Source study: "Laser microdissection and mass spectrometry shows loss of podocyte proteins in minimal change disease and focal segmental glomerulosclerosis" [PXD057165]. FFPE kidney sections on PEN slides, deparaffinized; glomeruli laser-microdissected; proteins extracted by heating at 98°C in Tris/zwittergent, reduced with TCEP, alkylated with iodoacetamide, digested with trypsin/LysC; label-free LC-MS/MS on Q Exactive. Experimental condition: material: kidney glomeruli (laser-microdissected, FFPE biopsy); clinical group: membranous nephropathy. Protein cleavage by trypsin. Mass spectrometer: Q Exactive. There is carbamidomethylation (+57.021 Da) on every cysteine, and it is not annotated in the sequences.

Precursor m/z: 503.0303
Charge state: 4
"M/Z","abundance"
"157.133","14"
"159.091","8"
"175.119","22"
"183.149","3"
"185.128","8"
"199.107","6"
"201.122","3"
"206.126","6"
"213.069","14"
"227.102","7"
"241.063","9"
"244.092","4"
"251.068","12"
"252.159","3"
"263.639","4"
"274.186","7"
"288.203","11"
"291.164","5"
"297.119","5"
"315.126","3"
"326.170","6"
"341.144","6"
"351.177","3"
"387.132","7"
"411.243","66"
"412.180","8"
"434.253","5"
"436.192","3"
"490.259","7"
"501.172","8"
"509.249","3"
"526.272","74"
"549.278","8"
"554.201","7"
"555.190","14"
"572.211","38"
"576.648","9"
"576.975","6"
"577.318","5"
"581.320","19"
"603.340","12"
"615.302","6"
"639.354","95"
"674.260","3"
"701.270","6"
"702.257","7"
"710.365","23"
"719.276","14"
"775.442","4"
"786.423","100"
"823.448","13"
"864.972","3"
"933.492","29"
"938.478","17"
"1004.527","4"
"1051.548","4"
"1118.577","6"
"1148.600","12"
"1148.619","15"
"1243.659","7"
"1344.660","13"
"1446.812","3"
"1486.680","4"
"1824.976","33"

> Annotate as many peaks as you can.
175.119: y1 +R, 434.253: y3 +MK, 581.320: y4 +F, 291.164: y4++, 710.365: y5 +E, 823.448: y6 +I, 938.478: y7 +D, 1051.548: y8 +L, 1148.619: y9 +P, 1446.812: y12 +GLK, 576.648: y15+++ +SGH, 1824.976: y16 +P, 185.128: b2 +IA, 157.133: a2, 326.170: int(PLD), 436.192: int(PSGHG), 549.278: int(PSGHGL)

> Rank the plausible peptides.
IAPSGHGLKPLDIEFMKR (very high)